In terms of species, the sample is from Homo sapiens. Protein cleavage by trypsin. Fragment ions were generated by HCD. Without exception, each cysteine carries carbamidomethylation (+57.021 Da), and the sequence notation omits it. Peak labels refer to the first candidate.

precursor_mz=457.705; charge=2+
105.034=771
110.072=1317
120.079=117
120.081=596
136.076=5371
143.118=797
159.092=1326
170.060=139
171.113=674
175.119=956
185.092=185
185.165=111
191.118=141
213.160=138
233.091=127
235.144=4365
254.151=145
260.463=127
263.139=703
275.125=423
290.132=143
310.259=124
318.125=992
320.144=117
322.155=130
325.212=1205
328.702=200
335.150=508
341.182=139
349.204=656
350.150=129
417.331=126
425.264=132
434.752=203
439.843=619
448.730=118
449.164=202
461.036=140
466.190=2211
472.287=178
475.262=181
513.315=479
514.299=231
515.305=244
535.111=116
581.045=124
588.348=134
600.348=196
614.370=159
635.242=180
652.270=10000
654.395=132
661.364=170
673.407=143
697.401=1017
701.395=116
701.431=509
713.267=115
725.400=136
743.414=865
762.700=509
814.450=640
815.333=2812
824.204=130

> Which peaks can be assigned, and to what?
136.076 [imm Y]; 159.092 [imm W]; 175.119 [y1]; 235.144 [a2]; 263.139 [b2]; 318.125 [y2-NH3]; 322.155 [YW-CO internal]; 335.150 [y2]; 350.150 [YW internal]; 449.164 [y3-NH3]; 466.190 [y3]; 635.242 [y4-NH3]; 652.270 [y4]; 815.333 [y5]

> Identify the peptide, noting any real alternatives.
VYWMCR
Match confidence: very strong

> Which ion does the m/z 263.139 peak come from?
mz=263.139; ion=b2; description=the first 2 residues (VY), charge 1+

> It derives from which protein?
FLYWCH-type zinc finger-containing protein 1 (FLYWCH1, Q4VC44), residues 627 to 632.

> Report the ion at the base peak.
Identity of m/z 652.270: y4 - the last 4 residues (WMCR), charge 1+.

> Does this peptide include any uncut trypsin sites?
No, none.